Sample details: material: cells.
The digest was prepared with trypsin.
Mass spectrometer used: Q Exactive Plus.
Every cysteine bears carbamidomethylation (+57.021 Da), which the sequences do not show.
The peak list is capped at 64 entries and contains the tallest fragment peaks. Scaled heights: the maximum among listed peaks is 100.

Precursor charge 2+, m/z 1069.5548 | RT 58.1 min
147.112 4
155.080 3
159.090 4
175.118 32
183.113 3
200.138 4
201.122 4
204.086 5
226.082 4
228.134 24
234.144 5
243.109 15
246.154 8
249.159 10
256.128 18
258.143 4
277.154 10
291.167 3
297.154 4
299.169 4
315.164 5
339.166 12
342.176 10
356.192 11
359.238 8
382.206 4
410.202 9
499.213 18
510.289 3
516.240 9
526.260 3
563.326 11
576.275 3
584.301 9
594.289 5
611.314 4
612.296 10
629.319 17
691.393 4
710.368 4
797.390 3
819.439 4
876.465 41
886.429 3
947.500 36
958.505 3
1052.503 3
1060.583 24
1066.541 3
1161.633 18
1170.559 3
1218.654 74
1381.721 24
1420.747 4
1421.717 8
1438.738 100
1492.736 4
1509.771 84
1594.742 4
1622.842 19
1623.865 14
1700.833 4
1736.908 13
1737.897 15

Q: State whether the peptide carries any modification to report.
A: No, none to report.

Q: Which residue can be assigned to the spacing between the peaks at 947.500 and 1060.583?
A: They sit 113.083 apart, and that matches leucine or isoleucine (L/I) (residue mass 113.084).

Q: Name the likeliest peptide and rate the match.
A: SSVQNLAGYGTLAGQQGFLAR (very strong)

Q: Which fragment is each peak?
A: y1 = 175.118; y2 = 246.154; y3 = 359.238; y5 = 563.326; y6 = 691.393; y7 = 819.439; y8 = 876.465; y9 = 947.500; y10 = 1060.583; y11 = 1161.633; y12 = 1218.654; y13 = 1381.721; y14 = 1438.738; y15 = 1509.771; y16 = 1622.842; y17 = 1736.908; b5 = 516.240; b6 = 629.319; y14-NH3 = 1421.717; y15-NH3 = 1492.736; b3-H2O = 256.128; b5-NH3 = 499.213; b6-H2O = 611.314; b6-NH3 = 612.296; int. VQ-CO = 200.138; int. VQ = 228.134; int. QN = 243.109; int. SVQ-H2O = 297.154; int. NLA = 299.169; int. SVQ = 315.164; int. VQN = 342.176; int. QNL = 356.192; y17 13C = 1737.897

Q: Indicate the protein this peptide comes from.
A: Mechanosensitive ion channel MscS domain-containing protein (PTTT1_LOCUS30426, A0A8J9S958), residues 60 to 80.